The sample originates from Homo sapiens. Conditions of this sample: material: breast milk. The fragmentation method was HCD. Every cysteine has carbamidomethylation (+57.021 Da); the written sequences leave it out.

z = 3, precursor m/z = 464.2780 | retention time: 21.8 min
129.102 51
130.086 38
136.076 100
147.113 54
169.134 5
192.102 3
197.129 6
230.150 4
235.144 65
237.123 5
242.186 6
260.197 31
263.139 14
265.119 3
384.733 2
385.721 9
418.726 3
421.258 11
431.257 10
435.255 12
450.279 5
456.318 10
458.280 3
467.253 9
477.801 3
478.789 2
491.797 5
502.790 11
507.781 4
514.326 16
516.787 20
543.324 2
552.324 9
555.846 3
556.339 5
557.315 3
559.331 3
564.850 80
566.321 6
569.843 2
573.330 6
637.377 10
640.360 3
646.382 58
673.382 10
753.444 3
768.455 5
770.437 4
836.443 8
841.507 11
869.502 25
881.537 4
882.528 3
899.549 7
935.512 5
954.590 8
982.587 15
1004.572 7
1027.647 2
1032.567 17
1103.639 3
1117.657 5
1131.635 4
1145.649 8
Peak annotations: [(129.102, "y1-H2O+"), (130.086, "y1-NH3+"), (136.076, "Y immonium"), (147.113, "y1+"), (169.134, "int. PV-CO"), (197.129, "int. PV"), (230.150, "int. TK"), (235.144, "a2+"), (237.123, "int. YT-CO"), (242.186, "y2-H2O+"), (260.197, "y2+"), (263.139, "b2+"), (265.119, "int. YT"), (431.257, "y11+++"), (450.279, "y8++"), (456.318, "y4+"), (458.280, "precursor-H2O+++"), (507.781, "b9-H2O++"), (514.326, "y9++"), (516.787, "b9++"), (555.846, "y10-H2O++"), (556.339, "y10-NH3++"), (557.315, "b10-H2O++"), (564.850, "y10++"), (566.321, "b10++"), (637.377, "y11-H2O++"), (646.382, "y11++"), (882.528, "y8-NH3+"), (899.549, "y8+"), (935.512, "b8+"), (1004.572, "a9+"), (1027.647, "y9+"), (1032.567, "b9+"), (1103.639, "a10+"), (1131.635, "b10+")]
Hits:
1. VYTKGRVMPVLK	confident, 98%
Molecular formula: C64H111N17O15S
Calculated monoisotopic mass: 1389.8166 Da
Precursor mass error: -3.2 ppm
Source protein: Beta-casein (CSN2, P05814)
Protein positions: 108-119
Measured neutral mass: 1389.812 Da